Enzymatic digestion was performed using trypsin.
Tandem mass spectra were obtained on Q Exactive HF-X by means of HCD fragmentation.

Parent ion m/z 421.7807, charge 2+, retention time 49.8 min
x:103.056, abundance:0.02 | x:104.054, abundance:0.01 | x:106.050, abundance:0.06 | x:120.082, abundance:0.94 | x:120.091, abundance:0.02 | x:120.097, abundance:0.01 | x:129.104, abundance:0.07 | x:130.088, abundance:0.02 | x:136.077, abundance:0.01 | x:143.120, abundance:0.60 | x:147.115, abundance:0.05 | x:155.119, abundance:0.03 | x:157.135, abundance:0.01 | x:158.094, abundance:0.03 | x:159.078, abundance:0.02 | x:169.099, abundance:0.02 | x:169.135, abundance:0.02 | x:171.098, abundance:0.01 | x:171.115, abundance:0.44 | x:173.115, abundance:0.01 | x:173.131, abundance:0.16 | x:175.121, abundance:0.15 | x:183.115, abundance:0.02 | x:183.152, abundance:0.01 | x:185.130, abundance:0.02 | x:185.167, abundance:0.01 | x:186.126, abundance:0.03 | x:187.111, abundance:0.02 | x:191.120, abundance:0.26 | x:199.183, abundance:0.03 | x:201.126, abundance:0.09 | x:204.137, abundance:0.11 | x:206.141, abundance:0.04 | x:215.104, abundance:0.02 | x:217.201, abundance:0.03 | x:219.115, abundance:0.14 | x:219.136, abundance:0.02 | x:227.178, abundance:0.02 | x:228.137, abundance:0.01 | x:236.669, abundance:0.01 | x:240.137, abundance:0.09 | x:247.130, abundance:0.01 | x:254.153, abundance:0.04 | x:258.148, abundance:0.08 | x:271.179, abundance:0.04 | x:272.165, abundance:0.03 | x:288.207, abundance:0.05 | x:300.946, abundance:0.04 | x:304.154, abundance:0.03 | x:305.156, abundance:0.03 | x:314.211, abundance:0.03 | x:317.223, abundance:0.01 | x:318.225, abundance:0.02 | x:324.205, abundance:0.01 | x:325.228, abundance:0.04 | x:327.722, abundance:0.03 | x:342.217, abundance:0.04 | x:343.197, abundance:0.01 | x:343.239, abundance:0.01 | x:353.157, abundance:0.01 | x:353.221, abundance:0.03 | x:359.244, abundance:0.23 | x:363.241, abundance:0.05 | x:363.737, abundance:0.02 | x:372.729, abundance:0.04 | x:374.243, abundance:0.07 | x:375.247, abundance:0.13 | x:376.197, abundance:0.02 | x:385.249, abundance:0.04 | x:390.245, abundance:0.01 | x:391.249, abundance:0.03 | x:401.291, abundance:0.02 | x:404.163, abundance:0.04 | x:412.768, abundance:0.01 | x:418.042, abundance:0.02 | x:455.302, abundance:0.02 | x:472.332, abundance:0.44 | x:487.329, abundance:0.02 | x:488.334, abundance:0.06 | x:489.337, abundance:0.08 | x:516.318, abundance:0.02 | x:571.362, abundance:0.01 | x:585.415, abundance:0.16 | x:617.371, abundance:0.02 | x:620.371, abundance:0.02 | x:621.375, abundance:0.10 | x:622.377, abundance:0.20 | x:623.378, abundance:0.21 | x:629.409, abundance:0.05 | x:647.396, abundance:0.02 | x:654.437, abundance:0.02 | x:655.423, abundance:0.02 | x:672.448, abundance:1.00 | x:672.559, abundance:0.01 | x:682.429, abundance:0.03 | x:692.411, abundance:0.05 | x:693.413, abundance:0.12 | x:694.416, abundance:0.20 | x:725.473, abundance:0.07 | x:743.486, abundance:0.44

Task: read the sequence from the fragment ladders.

The neutral mass calculated from the precursor m/z 421.7807 and charge 2+ is 841.547 Da.

The y-ion series, read from the C-terminus, with a start of 19.018 (water plus a proton):
y1 175.121: +156.103 = R
y2 288.207: +113.086 = L/I
y3 359.244: +71.037 = A
y4 472.332: +113.088 = L/I
y5 585.415: +113.083 = L/I
y6 672.448: +87.033 = S
y7 743.486: +71.038 = A
Remainder from the last y ion to MH+: 99.07 = V

Reading from the N-terminal end, the b series starts at a proton (1.007):
b2 171.115: +170.108 = perhaps A + V, or G + L/I (order unknown)
b3 258.148: +87.033 = S

The matched peptide is VASLLALR, calculated mass 841.539 Da. Note that the steps do not separate L from I.

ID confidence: 0.99
Peaks accounted for:
143.120 → a2
157.135 → int LA-CO
158.094 → y1-NH3
159.078 → int AS
171.115 → b2
173.131 → int SL-CO
175.121 → y1
183.115 → int SL-H2O
185.130 → int LA
199.183 → int LL-CO
201.126 → int SL
227.178 → int LL
236.669 → y4 2+
240.137 → b3-H2O
254.153 → int ASL-H2O
258.148 → b3
271.179 → y2-NH3
272.165 → int ASL
288.207 → y2
314.211 → int SLL
327.722 → y6-H2O 2+
342.217 → y3-NH3
353.221 → b4-H2O
359.244 → y3
363.241 → y7-H2O 2+
363.737 → y7-NH3 2+
385.249 → int ASLL
455.302 → y4-NH3
472.332 → y4
585.415 → y5
654.437 → y6-H2O
655.423 → y6-NH3
672.448 → y6
725.473 → y7-H2O
743.486 → y7